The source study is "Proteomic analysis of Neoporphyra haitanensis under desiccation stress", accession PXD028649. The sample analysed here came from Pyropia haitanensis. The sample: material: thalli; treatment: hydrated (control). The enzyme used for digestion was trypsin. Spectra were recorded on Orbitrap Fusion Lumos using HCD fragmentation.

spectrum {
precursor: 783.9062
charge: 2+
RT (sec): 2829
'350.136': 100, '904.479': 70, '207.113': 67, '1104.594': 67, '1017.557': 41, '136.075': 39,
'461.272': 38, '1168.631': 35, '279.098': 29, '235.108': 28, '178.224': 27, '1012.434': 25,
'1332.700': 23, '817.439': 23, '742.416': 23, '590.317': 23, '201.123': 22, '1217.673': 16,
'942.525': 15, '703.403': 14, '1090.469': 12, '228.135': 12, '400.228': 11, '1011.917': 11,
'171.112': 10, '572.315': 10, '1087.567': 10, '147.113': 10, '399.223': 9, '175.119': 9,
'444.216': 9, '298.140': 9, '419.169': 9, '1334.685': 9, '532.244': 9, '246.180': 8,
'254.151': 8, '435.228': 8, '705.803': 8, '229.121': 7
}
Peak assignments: 147.113 y(1) +K; 246.180 y(2) +V; 461.272 y(4) +SQ; 590.317 y(5) +E; 703.403 y(6) +L; 817.439 y(7) +N; 904.479 y(8) +S; 1017.557 y(9) +L; 1104.594 y(10) +S; 1217.673 y(11) +L; 1332.700 y(12) +D; 235.108 b(2) +AY; 350.136 b(3) +D; 572.315 y(5)-H2O; 1087.567 y(10)-NH3; 532.244 b(5)-H2O; 207.113 a(2); 201.123 int(LS); 228.135 int(NL); 279.098 int(YD); 136.075 Y immonium
What it could be:
  AYDLSLSNLESQVK	0.99
Calculated mass: 1565.7937 Da
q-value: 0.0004
Observed mass: 1565.798 Da
Order taken from the database: A1-Y2, S11-Q12